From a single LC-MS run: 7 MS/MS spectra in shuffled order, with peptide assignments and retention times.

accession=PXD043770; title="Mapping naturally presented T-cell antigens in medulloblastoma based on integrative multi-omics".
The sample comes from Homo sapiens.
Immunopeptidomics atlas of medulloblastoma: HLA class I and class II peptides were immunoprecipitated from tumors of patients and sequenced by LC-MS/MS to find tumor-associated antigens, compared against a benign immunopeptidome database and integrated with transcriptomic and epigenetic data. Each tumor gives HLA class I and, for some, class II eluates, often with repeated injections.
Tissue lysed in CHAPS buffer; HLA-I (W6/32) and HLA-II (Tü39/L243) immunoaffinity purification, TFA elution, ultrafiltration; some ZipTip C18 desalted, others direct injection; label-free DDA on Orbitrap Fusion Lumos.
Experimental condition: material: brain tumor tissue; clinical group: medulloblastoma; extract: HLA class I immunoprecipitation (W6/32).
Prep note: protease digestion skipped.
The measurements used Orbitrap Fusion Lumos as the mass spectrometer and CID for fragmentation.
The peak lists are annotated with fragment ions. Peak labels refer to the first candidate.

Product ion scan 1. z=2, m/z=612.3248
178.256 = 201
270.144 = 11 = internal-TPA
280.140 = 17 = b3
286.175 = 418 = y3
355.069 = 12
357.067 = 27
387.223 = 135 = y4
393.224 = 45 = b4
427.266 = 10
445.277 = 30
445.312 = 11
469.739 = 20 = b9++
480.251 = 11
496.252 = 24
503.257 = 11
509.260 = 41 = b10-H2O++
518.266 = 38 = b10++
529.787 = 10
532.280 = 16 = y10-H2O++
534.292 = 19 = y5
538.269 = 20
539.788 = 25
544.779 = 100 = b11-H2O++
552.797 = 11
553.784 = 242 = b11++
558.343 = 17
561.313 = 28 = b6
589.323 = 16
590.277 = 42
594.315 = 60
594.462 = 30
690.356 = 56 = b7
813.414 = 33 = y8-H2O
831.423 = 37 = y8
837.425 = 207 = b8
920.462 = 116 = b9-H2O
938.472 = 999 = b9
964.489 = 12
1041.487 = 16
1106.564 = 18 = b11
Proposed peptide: AAHLPAEFTPAV - firm
tR = 57.7 min

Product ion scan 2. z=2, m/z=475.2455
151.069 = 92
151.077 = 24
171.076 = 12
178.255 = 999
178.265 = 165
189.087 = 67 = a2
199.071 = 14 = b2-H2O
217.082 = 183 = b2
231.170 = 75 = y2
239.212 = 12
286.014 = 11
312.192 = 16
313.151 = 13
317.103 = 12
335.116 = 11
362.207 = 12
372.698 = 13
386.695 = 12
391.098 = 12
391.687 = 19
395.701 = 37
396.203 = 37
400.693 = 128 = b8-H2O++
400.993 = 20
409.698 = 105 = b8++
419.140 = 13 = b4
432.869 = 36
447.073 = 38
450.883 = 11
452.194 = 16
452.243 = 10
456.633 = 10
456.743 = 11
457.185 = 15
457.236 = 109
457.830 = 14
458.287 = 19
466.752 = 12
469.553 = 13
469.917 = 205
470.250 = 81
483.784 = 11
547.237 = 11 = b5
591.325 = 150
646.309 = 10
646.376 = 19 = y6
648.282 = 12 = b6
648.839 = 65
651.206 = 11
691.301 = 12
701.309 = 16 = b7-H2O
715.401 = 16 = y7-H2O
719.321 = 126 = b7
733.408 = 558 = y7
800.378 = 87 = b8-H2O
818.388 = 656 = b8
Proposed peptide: SESDKTAVL - firm
tR = 26.7 min

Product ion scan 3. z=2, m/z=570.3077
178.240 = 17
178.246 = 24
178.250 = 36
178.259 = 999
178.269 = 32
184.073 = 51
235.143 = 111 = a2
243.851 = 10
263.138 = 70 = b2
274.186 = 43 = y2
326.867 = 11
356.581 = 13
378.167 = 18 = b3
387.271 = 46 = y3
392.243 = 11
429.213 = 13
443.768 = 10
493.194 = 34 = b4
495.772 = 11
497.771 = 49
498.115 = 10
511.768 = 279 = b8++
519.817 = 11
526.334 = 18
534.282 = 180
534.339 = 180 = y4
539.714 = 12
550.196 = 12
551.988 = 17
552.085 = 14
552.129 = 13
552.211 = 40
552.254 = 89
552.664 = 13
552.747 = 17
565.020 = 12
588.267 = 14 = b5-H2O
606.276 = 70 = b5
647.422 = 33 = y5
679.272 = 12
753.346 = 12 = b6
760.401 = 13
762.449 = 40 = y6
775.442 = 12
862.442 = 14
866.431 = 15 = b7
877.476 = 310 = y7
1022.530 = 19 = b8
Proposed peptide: YVDDIFLRV - firm
tR = 70.4 min

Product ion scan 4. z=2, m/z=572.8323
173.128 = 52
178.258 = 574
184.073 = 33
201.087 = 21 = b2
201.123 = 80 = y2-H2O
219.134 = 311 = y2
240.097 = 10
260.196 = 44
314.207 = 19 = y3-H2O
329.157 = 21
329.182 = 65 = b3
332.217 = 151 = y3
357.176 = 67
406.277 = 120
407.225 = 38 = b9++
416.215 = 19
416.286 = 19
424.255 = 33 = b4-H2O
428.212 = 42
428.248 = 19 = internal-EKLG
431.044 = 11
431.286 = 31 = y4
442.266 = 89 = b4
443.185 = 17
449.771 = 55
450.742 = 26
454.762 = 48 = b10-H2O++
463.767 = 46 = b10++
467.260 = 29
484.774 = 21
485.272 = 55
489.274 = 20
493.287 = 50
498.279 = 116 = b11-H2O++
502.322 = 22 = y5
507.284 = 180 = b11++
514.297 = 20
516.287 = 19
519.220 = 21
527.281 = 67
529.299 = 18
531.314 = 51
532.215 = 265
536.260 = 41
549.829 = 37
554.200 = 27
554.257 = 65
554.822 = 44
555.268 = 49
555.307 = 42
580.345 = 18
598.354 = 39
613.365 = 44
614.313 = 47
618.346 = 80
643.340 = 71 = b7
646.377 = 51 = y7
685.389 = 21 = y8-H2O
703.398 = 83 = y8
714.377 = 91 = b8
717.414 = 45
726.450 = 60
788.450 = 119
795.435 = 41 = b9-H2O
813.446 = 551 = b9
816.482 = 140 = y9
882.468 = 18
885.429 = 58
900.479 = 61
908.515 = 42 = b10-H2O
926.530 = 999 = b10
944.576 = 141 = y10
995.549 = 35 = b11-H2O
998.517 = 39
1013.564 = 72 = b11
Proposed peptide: AEKLGGSAVISL - firm
tR = 53.8 min

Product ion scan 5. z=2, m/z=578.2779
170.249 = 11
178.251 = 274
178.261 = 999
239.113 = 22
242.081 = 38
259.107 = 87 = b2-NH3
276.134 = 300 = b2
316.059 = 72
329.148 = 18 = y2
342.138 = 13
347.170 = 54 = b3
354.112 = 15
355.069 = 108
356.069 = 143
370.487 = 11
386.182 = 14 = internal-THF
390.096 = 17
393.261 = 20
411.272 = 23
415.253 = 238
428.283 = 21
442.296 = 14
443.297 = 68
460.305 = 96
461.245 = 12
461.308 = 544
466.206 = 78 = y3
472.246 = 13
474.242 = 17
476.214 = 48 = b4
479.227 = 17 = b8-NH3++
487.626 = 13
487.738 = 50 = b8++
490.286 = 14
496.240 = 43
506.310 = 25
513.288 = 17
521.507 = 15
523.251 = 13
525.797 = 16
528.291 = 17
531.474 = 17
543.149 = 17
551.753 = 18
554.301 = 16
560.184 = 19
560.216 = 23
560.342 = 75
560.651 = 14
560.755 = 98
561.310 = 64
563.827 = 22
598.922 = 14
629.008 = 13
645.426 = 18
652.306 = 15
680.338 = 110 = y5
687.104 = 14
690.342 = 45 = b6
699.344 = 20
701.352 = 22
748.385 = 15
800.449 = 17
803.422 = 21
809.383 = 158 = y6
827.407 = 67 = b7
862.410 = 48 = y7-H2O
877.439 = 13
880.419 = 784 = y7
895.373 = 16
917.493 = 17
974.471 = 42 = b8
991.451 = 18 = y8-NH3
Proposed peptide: FQAELTHFY - firm
tR = 58.7 min

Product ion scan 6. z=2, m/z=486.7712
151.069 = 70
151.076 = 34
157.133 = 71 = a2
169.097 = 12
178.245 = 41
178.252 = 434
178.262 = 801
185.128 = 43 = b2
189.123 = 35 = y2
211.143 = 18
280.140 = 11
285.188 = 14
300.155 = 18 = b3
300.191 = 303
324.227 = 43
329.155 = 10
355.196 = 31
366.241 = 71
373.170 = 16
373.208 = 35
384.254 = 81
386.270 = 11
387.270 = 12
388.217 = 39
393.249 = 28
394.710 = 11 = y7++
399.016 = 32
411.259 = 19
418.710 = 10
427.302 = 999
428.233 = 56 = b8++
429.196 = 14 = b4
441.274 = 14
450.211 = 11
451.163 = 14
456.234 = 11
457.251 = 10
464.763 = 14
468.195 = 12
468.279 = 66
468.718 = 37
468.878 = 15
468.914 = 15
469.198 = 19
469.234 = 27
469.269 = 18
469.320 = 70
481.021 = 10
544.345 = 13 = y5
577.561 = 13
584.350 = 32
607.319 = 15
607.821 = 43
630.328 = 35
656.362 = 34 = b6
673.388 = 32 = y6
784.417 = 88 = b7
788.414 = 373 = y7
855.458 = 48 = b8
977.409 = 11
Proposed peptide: AIDEKVQAV - firm
tR = 33.0 min

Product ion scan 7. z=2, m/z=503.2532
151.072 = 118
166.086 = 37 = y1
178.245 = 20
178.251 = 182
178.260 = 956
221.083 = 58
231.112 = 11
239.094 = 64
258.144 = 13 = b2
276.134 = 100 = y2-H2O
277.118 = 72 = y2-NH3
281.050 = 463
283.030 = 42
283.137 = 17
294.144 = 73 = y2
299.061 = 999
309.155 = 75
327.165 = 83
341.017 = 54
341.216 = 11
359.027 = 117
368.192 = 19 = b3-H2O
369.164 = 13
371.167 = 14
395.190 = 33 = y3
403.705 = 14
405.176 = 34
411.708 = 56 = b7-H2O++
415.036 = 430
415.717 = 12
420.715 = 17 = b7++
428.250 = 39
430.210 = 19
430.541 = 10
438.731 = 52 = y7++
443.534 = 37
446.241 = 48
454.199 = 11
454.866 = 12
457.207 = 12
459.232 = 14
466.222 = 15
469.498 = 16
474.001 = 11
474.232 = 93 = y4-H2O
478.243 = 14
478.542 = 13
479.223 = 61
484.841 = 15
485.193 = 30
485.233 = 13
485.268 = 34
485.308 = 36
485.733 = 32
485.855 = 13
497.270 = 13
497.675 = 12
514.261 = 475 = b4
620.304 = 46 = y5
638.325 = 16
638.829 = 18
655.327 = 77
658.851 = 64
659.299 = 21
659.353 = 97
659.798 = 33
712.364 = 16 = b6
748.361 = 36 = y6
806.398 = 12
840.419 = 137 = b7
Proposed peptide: [Acetyl]-SKQQPTQF - firm
tR = 34.4 min